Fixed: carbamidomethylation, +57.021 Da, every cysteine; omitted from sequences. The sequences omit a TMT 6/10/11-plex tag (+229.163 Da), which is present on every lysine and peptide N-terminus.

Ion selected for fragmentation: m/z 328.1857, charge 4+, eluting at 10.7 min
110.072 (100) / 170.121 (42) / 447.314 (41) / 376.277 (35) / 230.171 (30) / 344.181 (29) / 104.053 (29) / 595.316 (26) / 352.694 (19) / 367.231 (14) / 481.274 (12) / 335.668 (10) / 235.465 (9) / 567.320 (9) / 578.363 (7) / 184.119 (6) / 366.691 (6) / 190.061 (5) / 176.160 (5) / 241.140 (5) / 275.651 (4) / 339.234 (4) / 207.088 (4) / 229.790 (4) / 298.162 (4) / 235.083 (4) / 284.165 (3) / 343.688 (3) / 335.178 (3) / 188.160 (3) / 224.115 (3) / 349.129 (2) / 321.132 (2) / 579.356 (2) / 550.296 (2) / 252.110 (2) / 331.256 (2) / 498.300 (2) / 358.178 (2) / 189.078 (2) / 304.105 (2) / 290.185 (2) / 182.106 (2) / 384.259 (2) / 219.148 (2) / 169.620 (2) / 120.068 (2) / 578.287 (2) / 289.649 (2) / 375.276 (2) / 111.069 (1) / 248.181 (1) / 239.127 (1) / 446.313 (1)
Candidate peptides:
1. HNNHMAK, probability 0.99
Mods: only the fixed ones; Bonds covered: 6 of 6; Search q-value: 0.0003; Observed mass: 1308.714 Da; Order not shown by the fragments: none
Explained peaks: imm M = 104.053 | imm H = 110.072 | b1++ = 184.119 | NH-CO internal = 224.115 | cleaved tag = 230.171 | b2++ = 241.140 | NH internal = 252.110 | b3-NH3++ = 289.649 | b3++ = 298.162 | a1 = 339.234 | b4-NH3++ = 358.178 | b4++ = 366.691 | b1 = 367.231 | y1 = 376.277 | y2 = 447.314 | b2 = 481.274 | a3 = 567.320 | b3-NH3 = 578.287 | b3 = 595.316

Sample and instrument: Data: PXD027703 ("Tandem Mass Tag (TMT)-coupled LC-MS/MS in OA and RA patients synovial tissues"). Species of origin: Homo sapiens. Experimental condition: run type: fraction series; material: synovial tissue; mixed groups: rheumatoid arthritis pools and osteoarthritis pools; extract: high pH reversed-phase peptide fraction. The proteins had been digested by trypsin. Note that the data were acquired on Q Exactive with HCD fragmentation.